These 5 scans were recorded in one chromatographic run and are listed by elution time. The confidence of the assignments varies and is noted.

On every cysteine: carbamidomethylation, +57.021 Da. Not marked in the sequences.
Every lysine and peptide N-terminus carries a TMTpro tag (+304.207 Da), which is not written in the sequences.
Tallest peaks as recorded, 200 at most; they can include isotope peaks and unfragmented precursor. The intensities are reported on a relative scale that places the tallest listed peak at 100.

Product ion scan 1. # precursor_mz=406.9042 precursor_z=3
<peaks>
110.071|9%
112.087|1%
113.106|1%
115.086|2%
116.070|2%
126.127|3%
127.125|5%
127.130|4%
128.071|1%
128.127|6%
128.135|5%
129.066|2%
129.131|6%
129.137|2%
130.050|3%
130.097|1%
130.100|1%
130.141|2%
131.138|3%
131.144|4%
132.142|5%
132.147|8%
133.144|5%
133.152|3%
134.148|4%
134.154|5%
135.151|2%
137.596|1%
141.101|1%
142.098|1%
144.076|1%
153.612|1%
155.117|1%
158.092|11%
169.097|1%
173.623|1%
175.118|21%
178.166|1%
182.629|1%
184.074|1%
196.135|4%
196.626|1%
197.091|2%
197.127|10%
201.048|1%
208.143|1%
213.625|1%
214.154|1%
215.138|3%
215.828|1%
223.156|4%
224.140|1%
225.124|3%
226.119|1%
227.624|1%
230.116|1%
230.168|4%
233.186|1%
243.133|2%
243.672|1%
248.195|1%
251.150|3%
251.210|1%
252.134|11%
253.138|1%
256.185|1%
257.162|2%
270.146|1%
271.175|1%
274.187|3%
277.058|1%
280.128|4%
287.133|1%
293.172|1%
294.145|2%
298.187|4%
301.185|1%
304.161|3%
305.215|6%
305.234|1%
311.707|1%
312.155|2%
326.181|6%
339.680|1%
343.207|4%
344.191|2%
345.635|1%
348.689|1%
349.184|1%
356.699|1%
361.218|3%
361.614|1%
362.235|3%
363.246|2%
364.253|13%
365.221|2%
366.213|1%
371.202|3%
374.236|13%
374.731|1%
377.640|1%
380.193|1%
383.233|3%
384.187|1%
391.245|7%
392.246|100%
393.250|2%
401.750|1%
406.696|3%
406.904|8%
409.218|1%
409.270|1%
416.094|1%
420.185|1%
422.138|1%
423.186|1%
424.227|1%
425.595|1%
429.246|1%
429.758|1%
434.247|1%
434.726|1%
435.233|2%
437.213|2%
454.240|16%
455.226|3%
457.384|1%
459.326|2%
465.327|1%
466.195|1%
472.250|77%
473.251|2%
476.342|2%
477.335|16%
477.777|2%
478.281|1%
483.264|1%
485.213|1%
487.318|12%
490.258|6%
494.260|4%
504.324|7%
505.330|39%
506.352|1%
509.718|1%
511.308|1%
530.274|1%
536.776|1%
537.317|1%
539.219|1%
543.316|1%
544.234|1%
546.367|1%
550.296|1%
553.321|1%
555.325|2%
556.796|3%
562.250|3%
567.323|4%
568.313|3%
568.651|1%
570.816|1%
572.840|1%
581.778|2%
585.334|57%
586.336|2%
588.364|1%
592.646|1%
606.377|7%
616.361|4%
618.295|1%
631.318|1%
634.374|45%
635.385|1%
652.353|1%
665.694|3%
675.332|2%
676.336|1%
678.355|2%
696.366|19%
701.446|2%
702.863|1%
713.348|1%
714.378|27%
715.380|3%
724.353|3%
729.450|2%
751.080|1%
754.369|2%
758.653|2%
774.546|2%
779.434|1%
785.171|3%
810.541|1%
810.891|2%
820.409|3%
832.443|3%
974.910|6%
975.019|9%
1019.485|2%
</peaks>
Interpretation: no peptide assigned

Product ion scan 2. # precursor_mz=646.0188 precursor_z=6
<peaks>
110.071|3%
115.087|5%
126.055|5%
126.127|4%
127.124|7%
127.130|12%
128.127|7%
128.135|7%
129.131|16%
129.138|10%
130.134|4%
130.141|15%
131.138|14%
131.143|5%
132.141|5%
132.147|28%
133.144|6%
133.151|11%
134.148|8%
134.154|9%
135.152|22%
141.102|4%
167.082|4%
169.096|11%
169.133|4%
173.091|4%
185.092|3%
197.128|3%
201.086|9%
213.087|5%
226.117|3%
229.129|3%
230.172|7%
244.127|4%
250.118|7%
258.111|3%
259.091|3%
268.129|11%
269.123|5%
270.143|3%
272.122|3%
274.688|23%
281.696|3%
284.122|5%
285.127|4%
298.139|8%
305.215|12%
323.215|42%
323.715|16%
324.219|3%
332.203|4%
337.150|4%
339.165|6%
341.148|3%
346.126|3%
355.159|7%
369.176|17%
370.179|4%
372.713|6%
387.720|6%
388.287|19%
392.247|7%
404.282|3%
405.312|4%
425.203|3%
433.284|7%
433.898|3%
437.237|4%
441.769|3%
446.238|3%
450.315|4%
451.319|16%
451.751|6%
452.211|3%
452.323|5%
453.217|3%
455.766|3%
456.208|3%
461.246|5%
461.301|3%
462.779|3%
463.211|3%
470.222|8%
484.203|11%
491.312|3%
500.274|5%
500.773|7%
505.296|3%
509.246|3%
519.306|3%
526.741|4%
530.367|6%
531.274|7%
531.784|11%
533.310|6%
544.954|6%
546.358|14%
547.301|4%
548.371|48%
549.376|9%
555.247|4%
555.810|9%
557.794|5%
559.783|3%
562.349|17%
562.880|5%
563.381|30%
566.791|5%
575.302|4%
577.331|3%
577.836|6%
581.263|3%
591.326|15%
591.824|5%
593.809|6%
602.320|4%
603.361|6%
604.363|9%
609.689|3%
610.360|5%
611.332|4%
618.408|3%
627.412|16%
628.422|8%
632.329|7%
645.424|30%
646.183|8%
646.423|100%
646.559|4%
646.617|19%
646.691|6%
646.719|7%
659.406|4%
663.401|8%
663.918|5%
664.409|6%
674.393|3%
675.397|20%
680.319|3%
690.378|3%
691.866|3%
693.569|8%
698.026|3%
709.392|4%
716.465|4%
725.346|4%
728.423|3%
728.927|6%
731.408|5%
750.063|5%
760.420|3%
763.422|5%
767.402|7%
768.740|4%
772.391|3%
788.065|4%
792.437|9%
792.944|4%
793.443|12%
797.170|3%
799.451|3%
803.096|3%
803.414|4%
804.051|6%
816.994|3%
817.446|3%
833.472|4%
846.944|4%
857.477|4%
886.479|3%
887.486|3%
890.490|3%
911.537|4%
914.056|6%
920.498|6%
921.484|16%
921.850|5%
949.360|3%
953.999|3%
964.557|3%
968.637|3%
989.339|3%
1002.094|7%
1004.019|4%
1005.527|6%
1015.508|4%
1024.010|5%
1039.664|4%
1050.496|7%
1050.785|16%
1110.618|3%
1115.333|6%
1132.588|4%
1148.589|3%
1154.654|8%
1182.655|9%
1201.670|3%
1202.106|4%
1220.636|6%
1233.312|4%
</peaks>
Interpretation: SVATEERAAPSTAPAEATPPKPGEAEAPPK with an M+1 precursor (0.85)
Calculated mass: 3869.0992 Da
Backbone bonds with an ion: 10 of 29
Taxon: Homo sapiens
Peak assignments: 126.13 reporter, 127.12 reporter, 127.13 reporter, 128.13 reporter, 128.14 reporter, 129.13 reporter, 129.14 reporter, 130.13 reporter, 130.14 reporter, 131.14 reporter, 131.14 reporter, 132.14 reporter, 132.15 reporter, 133.14 reporter, 133.15 reporter, 134.15 reporter, 134.15 reporter, 135.15 reporter, 270.14 internal TAP, 272.12 internal AEA, 274.69 y2^2, 284.12 internal PGE, 298.14 internal PAE, 305.22 intact tag, 323.22 y3^2, 323.72 y3^2 isotope, 324.22 y3^2 2nd isotope, 355.16 internal PGEA, 369.18 internal APAE, 370.18 internal APAE isotope, 392.25 b1, 451.32 y1, 452.32 y1 isotope, 470.22 internal PAEAT, 484.20 internal PGEAE, 491.31 b2, 548.37 y2, 549.38 y2 isotope, 562.35 b3, 591.33 y9-H2O^2, 591.82 y9-H2O^2 isotope, 627.41 y3-H2O, 663.40 b4, 664.41 b4 isotope, 716.47 y4, 792.44 b5, 793.44 b5 isotope, 921.48 b6

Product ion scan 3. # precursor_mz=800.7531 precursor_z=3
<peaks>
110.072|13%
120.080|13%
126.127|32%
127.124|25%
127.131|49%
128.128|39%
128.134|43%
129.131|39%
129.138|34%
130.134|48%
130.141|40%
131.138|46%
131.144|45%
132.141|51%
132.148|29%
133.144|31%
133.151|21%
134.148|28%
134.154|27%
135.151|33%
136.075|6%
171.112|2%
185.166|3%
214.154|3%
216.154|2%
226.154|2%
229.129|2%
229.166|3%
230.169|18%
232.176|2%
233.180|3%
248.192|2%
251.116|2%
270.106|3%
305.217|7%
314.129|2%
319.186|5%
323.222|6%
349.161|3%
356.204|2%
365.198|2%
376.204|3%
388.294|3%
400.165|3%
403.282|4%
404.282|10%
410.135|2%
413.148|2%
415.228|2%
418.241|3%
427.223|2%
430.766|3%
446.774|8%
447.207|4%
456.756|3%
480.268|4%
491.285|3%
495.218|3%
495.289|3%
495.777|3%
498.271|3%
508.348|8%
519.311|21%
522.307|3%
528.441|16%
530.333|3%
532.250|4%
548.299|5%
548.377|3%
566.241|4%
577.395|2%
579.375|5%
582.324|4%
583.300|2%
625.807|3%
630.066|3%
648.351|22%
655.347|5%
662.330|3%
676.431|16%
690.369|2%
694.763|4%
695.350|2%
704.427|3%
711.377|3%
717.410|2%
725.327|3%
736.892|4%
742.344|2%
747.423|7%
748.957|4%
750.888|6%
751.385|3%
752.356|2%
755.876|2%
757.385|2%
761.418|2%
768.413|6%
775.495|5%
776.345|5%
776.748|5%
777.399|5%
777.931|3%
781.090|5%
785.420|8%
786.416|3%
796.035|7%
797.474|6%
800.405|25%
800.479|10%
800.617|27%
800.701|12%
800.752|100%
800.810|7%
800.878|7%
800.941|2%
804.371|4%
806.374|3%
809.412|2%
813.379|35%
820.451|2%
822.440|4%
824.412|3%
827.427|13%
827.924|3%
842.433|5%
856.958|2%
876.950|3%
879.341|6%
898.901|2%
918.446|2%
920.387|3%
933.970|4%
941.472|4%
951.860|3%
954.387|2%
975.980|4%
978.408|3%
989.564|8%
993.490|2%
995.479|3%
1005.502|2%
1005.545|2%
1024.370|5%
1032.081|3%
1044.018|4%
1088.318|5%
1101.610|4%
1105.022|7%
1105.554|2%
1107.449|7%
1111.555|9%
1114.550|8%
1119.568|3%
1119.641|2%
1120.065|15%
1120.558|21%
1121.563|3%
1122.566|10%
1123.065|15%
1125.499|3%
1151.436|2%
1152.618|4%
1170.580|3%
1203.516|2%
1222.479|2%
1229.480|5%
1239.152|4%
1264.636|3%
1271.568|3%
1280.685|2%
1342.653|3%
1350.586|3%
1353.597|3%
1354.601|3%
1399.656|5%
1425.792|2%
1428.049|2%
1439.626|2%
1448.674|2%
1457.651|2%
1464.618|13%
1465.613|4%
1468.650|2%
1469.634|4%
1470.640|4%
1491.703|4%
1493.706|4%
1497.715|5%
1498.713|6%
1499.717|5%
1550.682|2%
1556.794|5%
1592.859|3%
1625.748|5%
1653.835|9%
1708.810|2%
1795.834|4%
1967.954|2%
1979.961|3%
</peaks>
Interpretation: VDEVPGLSGQSDDVPAGK plus a sodium ion in place of a proton (+21.982 Da), site not determined (0.90)
Taxon: Homo sapiens
Peak assignments: 126.13 reporter, 127.12 reporter, 127.13 reporter, 128.13 reporter, 128.13 reporter, 129.13 reporter, 129.14 reporter, 130.13 reporter, 130.14 reporter, 131.14 reporter, 131.14 reporter, 132.14 reporter, 132.15 reporter, 133.14 reporter, 133.15 reporter, 134.15 reporter, 134.15 reporter, 135.15 reporter, 305.22 intact tag, 404.28 b1, 456.76 y6^2, 508.35 y2, 519.31 b2, 579.38 y3, 648.35 b3, 676.43 y4, 747.42 b4, 775.50 y5, 800.75 parent^3, 827.43 y14^2, 827.92 y14^2 isotope, 876.95 y15^2, 941.47 y16^2, 1101.61 b8, 1114.55 y8, 1556.79 y13, 1625.75 b13, 1653.84 y14, 1979.96 y17-NH3

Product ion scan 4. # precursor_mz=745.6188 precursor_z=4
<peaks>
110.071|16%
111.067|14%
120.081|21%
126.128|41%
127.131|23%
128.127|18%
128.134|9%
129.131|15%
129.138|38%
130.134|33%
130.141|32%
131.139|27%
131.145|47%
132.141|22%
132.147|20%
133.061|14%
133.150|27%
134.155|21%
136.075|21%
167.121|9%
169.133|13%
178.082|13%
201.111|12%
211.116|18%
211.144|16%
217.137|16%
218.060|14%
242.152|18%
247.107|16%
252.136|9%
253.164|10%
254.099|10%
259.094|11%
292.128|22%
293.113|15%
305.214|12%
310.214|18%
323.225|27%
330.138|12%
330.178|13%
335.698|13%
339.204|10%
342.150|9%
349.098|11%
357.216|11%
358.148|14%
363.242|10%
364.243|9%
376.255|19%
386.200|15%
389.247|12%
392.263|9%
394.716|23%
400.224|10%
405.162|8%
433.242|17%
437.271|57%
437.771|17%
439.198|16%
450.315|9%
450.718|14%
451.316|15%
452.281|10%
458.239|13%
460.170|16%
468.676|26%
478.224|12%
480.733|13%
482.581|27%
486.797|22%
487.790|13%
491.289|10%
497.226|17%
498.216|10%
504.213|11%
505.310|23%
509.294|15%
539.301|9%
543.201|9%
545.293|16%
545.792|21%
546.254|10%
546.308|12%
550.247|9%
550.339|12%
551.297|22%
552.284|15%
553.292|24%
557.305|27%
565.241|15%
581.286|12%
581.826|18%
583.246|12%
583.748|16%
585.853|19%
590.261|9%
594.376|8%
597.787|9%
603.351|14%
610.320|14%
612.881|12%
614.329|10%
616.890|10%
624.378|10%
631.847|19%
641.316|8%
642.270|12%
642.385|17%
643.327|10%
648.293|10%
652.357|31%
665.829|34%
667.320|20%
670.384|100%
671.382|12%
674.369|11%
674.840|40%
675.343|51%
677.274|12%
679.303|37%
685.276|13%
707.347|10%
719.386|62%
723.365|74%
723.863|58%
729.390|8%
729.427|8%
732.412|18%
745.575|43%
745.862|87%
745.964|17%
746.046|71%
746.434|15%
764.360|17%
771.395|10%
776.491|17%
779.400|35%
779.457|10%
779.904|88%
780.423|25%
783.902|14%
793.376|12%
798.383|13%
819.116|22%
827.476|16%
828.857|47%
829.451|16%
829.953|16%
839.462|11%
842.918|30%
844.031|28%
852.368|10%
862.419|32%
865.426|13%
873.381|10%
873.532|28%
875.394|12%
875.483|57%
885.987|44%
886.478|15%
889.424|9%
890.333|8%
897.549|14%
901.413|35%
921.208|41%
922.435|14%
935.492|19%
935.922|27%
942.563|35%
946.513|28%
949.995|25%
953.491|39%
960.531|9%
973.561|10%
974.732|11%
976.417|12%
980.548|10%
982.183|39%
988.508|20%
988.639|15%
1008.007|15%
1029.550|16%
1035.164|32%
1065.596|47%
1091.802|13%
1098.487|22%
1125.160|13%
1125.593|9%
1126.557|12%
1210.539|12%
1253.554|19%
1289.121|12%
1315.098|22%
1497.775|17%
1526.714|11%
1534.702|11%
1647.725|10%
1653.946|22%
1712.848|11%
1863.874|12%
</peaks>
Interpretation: DHLPPPEEEPLVLMCGPPPM(+15.99)IQY (0.65); DHLPPPEEEPLVLMCGPPP(+15.99)MIQY (0.20); DHLPPPEEEPLVLMCGPP(+15.99)PMIQY (0.05)
Positional isomers that this scan does not fully resolve.
Taxon: Homo sapiens
Peak assignments, taking the likeliest candidate: 110.07 imm. H, 126.13 reporter, 127.13 reporter, 128.13 reporter, 128.13 reporter, 129.13 reporter, 129.14 reporter, 130.13 reporter, 130.14 reporter, 131.14 reporter, 131.15 reporter, 132.14 reporter, 132.15 reporter, 133.15 reporter, 134.16 reporter, 136.08 imm. Y, 252.14 internal GPP, 292.13 y2-H2O, 293.11 y2-NH3, 305.21 intact tag, 310.21 internal PLV, 335.70 b3^2, 342.15 internal PPM(+15.99), 349.10 internal MCG, 405.16 internal LMC, 539.30 b2-H2O, 545.79 b7^2, 552.28 internal PPPM(+15.99)I, 557.31 b2, 610.32 b8^2, 642.39 a3, 665.83 b9-H2O^2, 667.32 y5, 670.38 b3, 671.38 b3 isotope, 674.84 b9^2, 675.34 b9^2 isotope, 723.37 b10^2, 723.86 b10^2 isotope, 764.36 y6, 779.90 b11^2, 829.45 b12^2, 829.95 b12^2 isotope, 885.99 b13^2, 901.41 y8-NH3

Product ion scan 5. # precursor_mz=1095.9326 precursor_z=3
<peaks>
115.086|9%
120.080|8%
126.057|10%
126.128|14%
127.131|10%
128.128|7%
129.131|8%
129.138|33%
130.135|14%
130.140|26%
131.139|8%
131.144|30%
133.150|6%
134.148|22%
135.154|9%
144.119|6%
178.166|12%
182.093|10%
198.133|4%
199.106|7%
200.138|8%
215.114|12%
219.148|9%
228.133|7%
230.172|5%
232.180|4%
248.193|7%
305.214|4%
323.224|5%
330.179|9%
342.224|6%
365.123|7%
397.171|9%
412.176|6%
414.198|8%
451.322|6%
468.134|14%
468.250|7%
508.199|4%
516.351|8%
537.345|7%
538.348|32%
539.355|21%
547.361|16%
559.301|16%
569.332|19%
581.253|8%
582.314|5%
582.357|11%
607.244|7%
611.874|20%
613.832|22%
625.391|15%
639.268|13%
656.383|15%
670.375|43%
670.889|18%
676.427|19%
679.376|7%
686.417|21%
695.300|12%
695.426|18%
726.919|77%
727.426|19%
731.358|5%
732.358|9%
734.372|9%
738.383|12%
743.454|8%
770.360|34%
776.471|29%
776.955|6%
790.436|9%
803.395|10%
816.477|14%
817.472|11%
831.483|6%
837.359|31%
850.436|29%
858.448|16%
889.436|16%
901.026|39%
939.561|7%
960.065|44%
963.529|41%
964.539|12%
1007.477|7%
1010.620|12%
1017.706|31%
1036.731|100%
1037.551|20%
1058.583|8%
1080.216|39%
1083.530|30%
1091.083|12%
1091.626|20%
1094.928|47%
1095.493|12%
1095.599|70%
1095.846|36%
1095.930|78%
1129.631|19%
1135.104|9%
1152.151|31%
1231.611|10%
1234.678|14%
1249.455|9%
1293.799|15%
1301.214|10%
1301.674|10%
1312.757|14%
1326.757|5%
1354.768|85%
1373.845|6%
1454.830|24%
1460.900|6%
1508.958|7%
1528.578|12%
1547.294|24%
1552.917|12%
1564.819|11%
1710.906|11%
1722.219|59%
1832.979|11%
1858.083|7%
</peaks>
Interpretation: FNRPFLM(+15.99)IIVPTDTQNIFFMSK with an M+2 precursor (0.35)
Peak assignments: 120.08 imm. F, 126.13 reporter, 127.13 reporter, 128.13 reporter, 129.13 reporter, 129.14 reporter, 130.14 reporter, 130.14 reporter, 131.14 reporter, 131.14 reporter, 133.15 reporter, 134.15 reporter, 135.15 reporter, 305.21 intact tag, 451.32 y1, 538.35 y2, 539.36 y2 isotope, 613.83 b7^2, 670.38 b8^2, 726.92 b9^2, 727.43 b9^2 isotope, 776.47 b10^2, 816.48 y4, 858.45 y12-NH3^2, 963.53 y5, 964.54 y5 isotope, 1058.58 y6-H2O, 1152.15 b17-H2O^2, 1234.68 b18^2, 1301.67 y8-NH3

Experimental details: The analysed material came from Homo sapiens. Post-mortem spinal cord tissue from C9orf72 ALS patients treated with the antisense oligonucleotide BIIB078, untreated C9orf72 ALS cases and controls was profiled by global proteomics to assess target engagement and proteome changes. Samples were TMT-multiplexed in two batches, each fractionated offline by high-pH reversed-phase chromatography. The digestion used trypsin. Note that the data were acquired on Orbitrap Astral with HCD fragmentation.